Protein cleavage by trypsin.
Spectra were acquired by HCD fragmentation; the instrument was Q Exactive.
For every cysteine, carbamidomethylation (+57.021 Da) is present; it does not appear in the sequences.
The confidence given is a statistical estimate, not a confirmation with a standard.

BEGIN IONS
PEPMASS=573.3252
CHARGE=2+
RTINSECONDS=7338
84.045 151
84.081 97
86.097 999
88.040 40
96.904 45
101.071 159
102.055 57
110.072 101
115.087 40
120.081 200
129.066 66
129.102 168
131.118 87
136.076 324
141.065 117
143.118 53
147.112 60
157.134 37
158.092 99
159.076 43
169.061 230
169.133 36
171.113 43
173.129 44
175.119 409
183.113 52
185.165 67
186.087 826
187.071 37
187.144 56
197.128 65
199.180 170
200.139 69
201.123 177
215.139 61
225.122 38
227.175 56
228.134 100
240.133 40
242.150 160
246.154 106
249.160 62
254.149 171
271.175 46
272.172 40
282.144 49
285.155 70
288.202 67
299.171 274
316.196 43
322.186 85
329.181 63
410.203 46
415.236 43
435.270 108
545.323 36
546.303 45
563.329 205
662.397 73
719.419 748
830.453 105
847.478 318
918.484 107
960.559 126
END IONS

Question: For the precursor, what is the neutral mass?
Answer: 1144.636 Da, found by subtracting 1.00728 from the m/z and multiplying the difference by 2.

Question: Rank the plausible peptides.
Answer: ANLQGVQLFR
Conf.: 99%
Other possibilities: nothing close

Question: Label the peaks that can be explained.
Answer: imm(Q-17) = 84.045; imm(L/I) = 86.097; imm(Q) = 101.071; imm(F) = 120.081; a_2 = 158.092; b_2-17 = 169.061; y_1 = 175.119; b_2 = 186.087; internal-NL-28 = 200.139; internal-NL = 228.134; internal-LQ = 242.150; a_3 = 271.175; b_3-17 = 282.144; internal-QGV = 285.155; b_3 = 299.171; y_2 = 322.186; b_4-17 = 410.203; y_3 = 435.270; y_4-18 = 545.323; y_4-17 = 546.303; y_4 = 563.329; y_5 = 662.397; y_6 = 719.419; y_7-17 = 830.453; y_7 = 847.478; y_8 = 960.559

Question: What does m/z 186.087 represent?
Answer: Peak at m/z 186.087, assigned b_2: the first 2 residues (AN), charge 1+.

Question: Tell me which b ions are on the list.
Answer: b2 and b3.

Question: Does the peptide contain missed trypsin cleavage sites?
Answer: Zero missed sites.